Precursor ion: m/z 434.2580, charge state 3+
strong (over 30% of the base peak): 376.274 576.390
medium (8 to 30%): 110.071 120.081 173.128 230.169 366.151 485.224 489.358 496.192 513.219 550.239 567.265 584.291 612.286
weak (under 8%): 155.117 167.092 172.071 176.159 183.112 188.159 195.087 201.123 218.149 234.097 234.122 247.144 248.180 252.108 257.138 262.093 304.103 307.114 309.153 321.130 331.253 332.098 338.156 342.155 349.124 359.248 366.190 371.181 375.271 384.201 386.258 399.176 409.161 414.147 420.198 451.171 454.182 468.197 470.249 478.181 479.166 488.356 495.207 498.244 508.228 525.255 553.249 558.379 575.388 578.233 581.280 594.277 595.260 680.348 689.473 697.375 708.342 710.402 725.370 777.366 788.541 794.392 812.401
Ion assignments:
376.274,y1
489.358,y2
576.390,y3
689.473,y4
788.541,y5
172.071,b2
366.151,b4
513.219,b5
612.286,b6
725.370,b7
812.401,b8
359.248,y1-NH3
558.379,y3-H2O
386.258,y5-NH3²⁺
349.124,b4-NH3
495.207,b5-H2O
496.192,b5-NH3
594.277,b6-H2O
595.260,b6-NH3
708.342,b7-NH3
794.392,b8-H2O
338.156,a4
485.224,a5
584.291,a6
697.375,a7
167.092,internal GH-CO
173.128,internal IS-CO
183.112,internal IS-H2O
195.087,internal GH
201.123,internal IS
247.144,internal FV
252.108,internal GGH
342.155,internal GHF
384.201,internal HFV
399.176,internal GGHF
110.071,imm(H)
120.081,imm(F)
230.169,cleaved tag
Assignment: NGGHFVISIK[TMT6plex] (confident, 99%)
Molecular formula: C57[13C]4H98N15[15N]O15 | Calculated monoisotopic mass: 1299.7502 Da | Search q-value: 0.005 | Protein match: rRNA 2'-O-methyltransferase fibrillarin (NEMVEDRAFT_v1g186929, A7S8G2) | Taxon: Nematostella vectensis

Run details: Taxonomy: Nematostella vectensis. Experimental condition: material: decellularized mesoglea (extracellular matrix). Protease: trypsin. Recorded on Q Exactive.